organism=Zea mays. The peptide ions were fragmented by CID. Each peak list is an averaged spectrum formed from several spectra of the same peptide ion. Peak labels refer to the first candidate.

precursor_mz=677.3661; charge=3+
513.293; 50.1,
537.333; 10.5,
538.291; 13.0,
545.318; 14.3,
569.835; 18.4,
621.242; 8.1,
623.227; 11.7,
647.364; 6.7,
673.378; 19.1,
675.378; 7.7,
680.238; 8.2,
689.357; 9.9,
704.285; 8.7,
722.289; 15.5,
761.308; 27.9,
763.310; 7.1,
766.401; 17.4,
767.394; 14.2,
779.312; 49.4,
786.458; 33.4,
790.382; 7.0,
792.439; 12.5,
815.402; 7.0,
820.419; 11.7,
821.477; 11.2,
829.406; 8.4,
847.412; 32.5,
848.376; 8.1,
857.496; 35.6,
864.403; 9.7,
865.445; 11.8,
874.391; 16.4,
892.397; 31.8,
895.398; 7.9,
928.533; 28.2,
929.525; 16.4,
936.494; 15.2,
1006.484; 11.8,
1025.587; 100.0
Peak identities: y5 at 545.318 | y6 +Q at 673.378 | y7 +L at 786.458 | y8 +A at 857.496 | y9 +A at 928.533 | y10 +P at 1025.587 | y10 2+ at 513.293 | y11 2+ +L at 569.835 | b6 at 623.227 | b7 +V at 722.289 | b8 +G at 779.312 | b9 +L at 892.397 | b7-H2O at 704.285 | b8-H2O at 761.308 | b9-H2O at 874.391 | a9 at 864.403 | internal PAALQG at 538.291 | y9 M+1 at 929.525
Possible identities:
- TSEM(ox)SAVGLLPAALQGIDIK (0.99)
Molecular formula: C88H152N22O30S
Calculated mass: 2029.0765 Da
Intensity explained: 68%
Bond coverage: 10 of 19
Residues the ladder does not order: T1-A6, G16-K20